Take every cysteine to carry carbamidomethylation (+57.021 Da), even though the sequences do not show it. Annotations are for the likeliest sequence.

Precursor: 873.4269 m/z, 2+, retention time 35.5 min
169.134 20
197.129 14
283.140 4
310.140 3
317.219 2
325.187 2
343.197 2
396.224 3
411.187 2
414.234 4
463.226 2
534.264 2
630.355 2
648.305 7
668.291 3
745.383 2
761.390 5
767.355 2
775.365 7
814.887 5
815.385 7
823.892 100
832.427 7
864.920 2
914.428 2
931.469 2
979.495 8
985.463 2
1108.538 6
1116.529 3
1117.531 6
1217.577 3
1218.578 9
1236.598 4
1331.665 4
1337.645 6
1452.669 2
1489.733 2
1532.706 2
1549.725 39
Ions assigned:
y4: 463.23
y5 +A: 534.26
y6 +N: 648.31
y7 +I: 761.39
y8 +A: 832.43
y9 +F: 979.50
y10 +E: 1108.54
y11 +Q: 1236.60
y12 +T: 1337.65
y13 +D: 1452.67
y14 +P: 1549.73
y14++: 775.37
y15++ +P: 823.89
b2 +VP: 197.13
b7: 767.36
b8 +F: 914.43
b9 +A: 985.46
y11-H2O: 1218.58
y14-NH3: 1532.71
y15-H2O++: 814.89
a2: 169.13
parent-NH3++: 864.92
int(PPD): 310.14
int(PPDT): 411.19
int(PPDTQE): 668.29
y15-H2O++ 13C: 815.39
Shortlist: {"VPPDTQEFAINASNSR": "99%"}
Share of listed intensity explained: 88%
Protein: Fructose-1,6-bisphosphatase class 1 3 (fbp3, P19912)
Residues: 208-223
Species: Cupriavidus necator
Precursor neutral mass: 1744.839 Da
Residues the ladder does not order: S13-R16
Likely co-fragmented peptide: AAISALTGENADQNAGIK [z=2] - y3 317.22, b4 343.20, b5 414.23, y6 630.36, y7 745.38, y11 1116.53, y12 1217.58

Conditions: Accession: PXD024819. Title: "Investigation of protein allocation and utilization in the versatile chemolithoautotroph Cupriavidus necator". The sample comes from Cupriavidus necator H16. The study asks how the chemolithoautotroph Cupriavidus necator H16 allocates its proteome across growth conditions. Cells were grown in chemostats limited by fructose, formate, succinate or ammonium, with the dilution (growth) rate raised stepwise from 0.05 to 0.25 per hour. Steady-state proteomes were quantified label-free and used to constrain a resource balance analysis model. Peptides were generated by digestion with trypsin. Acquired on Q Exactive HF with HCD.